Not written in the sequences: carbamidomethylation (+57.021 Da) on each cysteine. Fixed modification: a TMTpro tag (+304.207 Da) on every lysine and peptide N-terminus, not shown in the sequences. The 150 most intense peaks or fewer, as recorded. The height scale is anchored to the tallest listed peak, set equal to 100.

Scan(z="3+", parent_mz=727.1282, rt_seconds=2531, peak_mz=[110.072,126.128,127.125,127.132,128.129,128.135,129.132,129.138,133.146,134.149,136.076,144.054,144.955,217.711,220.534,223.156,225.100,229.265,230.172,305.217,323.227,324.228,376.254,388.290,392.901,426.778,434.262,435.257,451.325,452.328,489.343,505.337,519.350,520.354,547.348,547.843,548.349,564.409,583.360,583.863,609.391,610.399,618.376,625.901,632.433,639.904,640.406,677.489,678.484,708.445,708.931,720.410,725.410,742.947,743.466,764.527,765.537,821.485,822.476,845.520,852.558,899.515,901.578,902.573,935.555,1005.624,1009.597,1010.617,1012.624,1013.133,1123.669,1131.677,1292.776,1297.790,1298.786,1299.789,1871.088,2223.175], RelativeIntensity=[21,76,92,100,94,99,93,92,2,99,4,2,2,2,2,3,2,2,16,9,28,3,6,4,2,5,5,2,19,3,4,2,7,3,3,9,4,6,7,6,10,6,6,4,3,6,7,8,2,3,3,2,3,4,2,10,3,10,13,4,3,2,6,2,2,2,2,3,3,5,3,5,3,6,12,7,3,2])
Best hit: KDLEALHSLLK
Confidence: high
Mods: only the fixed ones
Formula: C81[13C]21H174N18[15N]6O26
Calculated monoisotopic mass: 2178.3558 Da
Precursor mass error: +3.2 ppm
Intensity explained: 79%
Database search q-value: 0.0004
From protein: Dystonin (Dst, Q91ZU6)
Protein's organism: Mus musculus
Measured neutral mass: 2178.363 Da
Explained peaks:
- 451.325: y1
- 564.409: y2
- 677.489: y3
- 764.527: y4
- 901.578: y5
- 852.558: b2
- 426.778: b2++
- 547.843: b4++
- 583.360: b5++
- 639.904: b6++
- 742.947: b8-H2O++
- 110.072: imm. H
- 305.217: cleaved tag
- 126.128: tag reporter
- 127.125: tag reporter
- 127.132: tag reporter
- 128.129: tag reporter
- 128.135: tag reporter
- 129.132: tag reporter
- 129.138: tag reporter
- 133.146: tag reporter
- 134.149: tag reporter
- 452.328: y1 iso1
- 548.349: b4++ iso1
- 583.863: b5++ iso1
- 640.406: b6++ iso1
- 765.537: y4 iso1
- 902.573: y5 iso1

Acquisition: The sample comes from Mus musculus. Recorded for this sample: material: medial prefrontal cortex. Peptides were generated by digestion with trypsin. Analysis was carried out on Orbitrap Fusion Lumos.